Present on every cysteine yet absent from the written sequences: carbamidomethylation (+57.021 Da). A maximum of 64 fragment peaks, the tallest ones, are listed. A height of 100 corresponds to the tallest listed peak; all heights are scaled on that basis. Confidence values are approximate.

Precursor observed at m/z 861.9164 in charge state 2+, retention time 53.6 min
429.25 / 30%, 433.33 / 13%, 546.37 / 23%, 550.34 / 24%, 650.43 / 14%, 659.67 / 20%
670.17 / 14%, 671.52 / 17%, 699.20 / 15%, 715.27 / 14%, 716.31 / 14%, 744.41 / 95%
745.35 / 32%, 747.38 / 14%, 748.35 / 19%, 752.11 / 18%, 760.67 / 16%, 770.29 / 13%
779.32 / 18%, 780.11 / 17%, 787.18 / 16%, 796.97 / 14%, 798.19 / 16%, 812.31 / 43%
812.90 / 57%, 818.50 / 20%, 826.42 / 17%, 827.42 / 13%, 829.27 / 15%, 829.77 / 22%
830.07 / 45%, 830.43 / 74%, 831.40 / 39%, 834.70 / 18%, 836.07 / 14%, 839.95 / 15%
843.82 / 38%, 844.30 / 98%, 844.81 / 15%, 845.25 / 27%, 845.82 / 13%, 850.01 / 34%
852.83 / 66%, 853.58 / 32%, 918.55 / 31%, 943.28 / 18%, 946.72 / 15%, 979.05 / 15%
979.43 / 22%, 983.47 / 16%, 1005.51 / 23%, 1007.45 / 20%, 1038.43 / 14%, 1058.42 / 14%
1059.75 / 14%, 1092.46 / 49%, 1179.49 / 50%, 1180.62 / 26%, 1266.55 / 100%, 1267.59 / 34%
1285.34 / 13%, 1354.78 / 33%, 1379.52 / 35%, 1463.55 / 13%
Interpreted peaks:
433.33 → y_4
546.37 → y_5 +L
744.41 → y_7 +PT
831.40 → y_8 +S
918.55 → y_9 +S
1005.51 → y_10 +S
1092.46 → y_11 +S
1179.49 → y_12 +S
1266.55 → y_13 +S
1379.52 → y_14 +I
812.31 → y_16^2 +PM[Oxidation]
979.43 → b_10
1058.42 → b_11-H2O
429.25 → a_4
852.83 → precursor-H2O^2
745.35 → y_7 M+1
1180.62 → y_12 M+1
1267.59 → y_13 M+1
Peptide call: VPM[Oxidation]ISSSSSSPTLSNGR
Conf.: 99%
PTMs: oxidation on M3
Elemental formula: C69H119N21O28S
Calculated mass: 1721.8254 Da
Precursor mass error: -4.2 ppm
Matched intensity: 41%
Cleavages seen: 11 of 16
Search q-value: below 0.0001
Source protein: Receptor ligand binding region domain-containing protein (AB1Y20_022496, A0AB34JJQ2)
Measured neutral mass: 1721.818 Da

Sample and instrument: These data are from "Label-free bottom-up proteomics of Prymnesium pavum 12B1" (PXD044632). Sample: Prymnesium parvum. Sample conditions: strain: 12B1; material: lyophilized cell pellet; extract: tryptic peptides (urea/SDS lysate). Protease used: trypsin. How were the spectra acquired? On Orbitrap Fusion, using CID. MS2 resolution: low (0.5 m/z tolerance).